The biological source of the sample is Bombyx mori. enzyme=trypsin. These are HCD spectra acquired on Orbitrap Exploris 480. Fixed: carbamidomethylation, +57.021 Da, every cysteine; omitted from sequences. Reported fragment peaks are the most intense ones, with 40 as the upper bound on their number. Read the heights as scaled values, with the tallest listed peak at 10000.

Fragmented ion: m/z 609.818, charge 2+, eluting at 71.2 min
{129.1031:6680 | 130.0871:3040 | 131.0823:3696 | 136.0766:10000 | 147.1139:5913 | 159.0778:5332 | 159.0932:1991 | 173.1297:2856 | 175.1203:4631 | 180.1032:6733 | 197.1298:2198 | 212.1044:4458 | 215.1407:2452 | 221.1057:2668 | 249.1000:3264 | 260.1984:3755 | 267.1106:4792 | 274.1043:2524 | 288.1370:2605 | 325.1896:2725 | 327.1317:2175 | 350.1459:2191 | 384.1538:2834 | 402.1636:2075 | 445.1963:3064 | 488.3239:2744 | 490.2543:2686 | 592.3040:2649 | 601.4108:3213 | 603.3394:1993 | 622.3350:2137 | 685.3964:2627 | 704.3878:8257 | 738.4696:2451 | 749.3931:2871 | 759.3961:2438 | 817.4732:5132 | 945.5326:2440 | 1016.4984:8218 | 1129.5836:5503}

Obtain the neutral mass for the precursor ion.
It comes to 1217.621 Da, via (m/z − 1.00728) × 2.

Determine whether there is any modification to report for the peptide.
No, none.

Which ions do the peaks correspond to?
704.39 y6, 129.10 y1-H2O, 147.11 y1, 159.08 b2, 817.47 y7, 260.20 y2, 131.08 a2, 445.20 internal-TIDD, 130.09 y1-NH3, 384.15 b5-H2O, 490.25 y4, 274.10 b3, 945.53 y9, 402.16 b5, 603.34 y5

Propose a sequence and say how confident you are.
TGDGAITIDDIK
Confidence: secure, 99%
Probable co-eluting peptide: IM[Oxidation]DPNIIGAEHYNVAR/3 at m/z 610.31, with 175.12 y1, 622.34 y5, 759.40 y6, 1016.50 y9, 1129.58 y10